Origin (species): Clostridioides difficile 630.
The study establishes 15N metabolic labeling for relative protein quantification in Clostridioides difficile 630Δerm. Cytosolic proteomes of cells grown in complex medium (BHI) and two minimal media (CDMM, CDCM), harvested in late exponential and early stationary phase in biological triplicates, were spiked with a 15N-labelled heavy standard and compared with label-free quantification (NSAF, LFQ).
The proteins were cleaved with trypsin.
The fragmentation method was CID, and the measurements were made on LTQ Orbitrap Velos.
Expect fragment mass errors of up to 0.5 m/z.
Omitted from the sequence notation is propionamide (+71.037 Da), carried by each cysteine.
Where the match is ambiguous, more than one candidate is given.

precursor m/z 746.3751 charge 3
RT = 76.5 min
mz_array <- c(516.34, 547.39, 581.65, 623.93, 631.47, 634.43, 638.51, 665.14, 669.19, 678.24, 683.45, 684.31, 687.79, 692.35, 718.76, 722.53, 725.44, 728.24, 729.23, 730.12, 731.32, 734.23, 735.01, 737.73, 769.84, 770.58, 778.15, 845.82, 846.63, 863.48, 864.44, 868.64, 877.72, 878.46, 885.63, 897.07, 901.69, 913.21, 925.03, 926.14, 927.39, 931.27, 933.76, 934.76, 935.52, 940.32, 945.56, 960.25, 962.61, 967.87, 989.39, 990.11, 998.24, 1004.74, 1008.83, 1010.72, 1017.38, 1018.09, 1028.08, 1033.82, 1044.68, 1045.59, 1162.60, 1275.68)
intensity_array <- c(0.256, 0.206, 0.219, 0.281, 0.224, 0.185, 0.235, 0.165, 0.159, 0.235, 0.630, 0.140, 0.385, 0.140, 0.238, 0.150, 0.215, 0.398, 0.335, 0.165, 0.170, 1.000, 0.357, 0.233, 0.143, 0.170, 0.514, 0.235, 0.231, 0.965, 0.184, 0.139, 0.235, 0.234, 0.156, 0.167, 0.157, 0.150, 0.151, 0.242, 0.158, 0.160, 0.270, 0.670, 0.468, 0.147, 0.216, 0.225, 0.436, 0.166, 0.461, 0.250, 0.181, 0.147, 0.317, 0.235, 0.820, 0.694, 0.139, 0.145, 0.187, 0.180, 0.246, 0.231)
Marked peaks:
- y5, 547.39
- y6 +S, 634.43
- y8 +ND, 863.48
- y9 +V, 962.61
- y12++ +NFL, 669.19
- y13++ +M, 734.23
- y14++ +S, 778.15
- y17++ +PTL, 933.76
- y18++ +E, 998.24
- b6, 683.45
- b7 +S, 770.58
- b10 +MNF, 1162.60
- b11 +L, 1275.68
- b11++, 638.51
- b12++ +V, 687.79
- b18++, 1017.38
- y9-NH3, 945.56
- b18-H2O++, 1008.83
- b6 13C, 684.31
- y8 13C, 864.44
Leading candidate: IEEPTLSMNFLVNDSPFVGK
Chance of being right: 0.99
Lower-ranked matches: none
Monoisotopic mass: 2236.1086 Da
Mass error: -2.3 ppm
Intensity explained: 42%
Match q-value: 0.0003
From protein: Large ribosomal subunit assembly factor BipA (bipA, Q185Q6)
Organism: Clostridioides difficile
Residues whose order the peaks leave open: I1-E2, P4-L6, N9-F10, N13-D14, P16-V18, G19-K20